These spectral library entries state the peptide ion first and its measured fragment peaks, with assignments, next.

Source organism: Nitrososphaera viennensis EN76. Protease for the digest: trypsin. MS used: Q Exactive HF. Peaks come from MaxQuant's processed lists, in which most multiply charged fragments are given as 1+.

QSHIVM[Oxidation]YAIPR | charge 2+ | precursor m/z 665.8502
110.072 = 32 (Imm-H)
129.102 = 13
130.086 = 5
136.076 = 6 (Imm-Y)
147.113 = 11
158.964 = 13
160.773 = 5
171.112 = 6
175.119 = 13 (y1)
187.108 = 13
198.087 = 15 (b2-18)
199.181 = 5
210.122 = 10
223.155 = 14
225.098 = 9
248.161 = 6
251.150 = 16
255.145 = 18 (y2-17)
272.172 = 40 (y2)
289.162 = 12
298.923 = 6
317.136 = 11
318.119 = 6
335.146 = 28 (b3-18)
336.130 = 38 (b3-17)
338.183 = 8 (int. SHI)
353.157 = 29 (b3)
385.255 = 9 (y3)
410.713 = 6
417.708 = 10
421.219 = 27
422.688 = 5
432.749 = 11
435.687 = 5
438.245 = 5 (a4)
446.660 = 8
448.229 = 8 (b4-18)
449.215 = 24 (b4-17)
456.293 = 11 (y4)
466.241 = 8 (b4)
522.744 = 7
526.305 = 16
548.283 = 9 (b5-17)
615.841 = 9
619.358 = 20 (y5)
633.843 = 5
702.394 = 46 (y6-64)
766.393 = 25 (y6)
801.462 = 100 (y7-64)
828.403 = 21
842.516 = 7
865.459 = 53 (y7)
880.458 = 17
886.473 = 26
914.544 = 44 (y8-64)
943.409 = 5
978.542 = 29 (y8)
1051.602 = 12 (y9-64)
1115.603 = 45 (y9)
1200.663 = 8
1214.589 = 33
1248.678 = 45
1312.683 = 62
1329.601 = 93
Estimated probability: 0.99

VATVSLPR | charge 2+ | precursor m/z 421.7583
70.066 = 1 (Imm-P)
72.081 = 93 (Imm-V)
74.060 = 5 (Imm-T)
84.045 = 3
86.097 = 1 (Imm-L/I)
112.087 = 1 (Imm-R-17)
143.118 = 44 (a2)
145.097 = 2 (int. AT-28)
155.118 = 4
171.113 = 43 (b2)
173.092 = 4 (int. AT)
173.128 = 32 (int. TV-28)
175.119 = 3 (y1)
183.113 = 6 (int. TV-18)
201.123 = 11 (int. TV)
210.709 = 1
211.108 = 1
226.155 = 3
227.139 = 3
254.146 = 27
270.145 = 1 (int. TVS-18)
272.159 = 6 (b3)
272.174 = 10 (y2)
282.181 = 1
288.155 = 1 (int. TVS)
306.179 = 4
312.190 = 1
325.223 = 9
341.697 = 1
353.220 = 4 (b4-18)
368.228 = 1 (y3-17)
385.255 = 8 (y3)
472.287 = 100 (y4)
571.355 = 36
628.377 = 2
654.392 = 14 (y6-18)
672.403 = 70 (y6)
682.387 = 5
725.430 = 36 (y7-18)
743.440 = 27 (y7)
781.456 = 5
824.497 = 4
Estimated probability: 0.99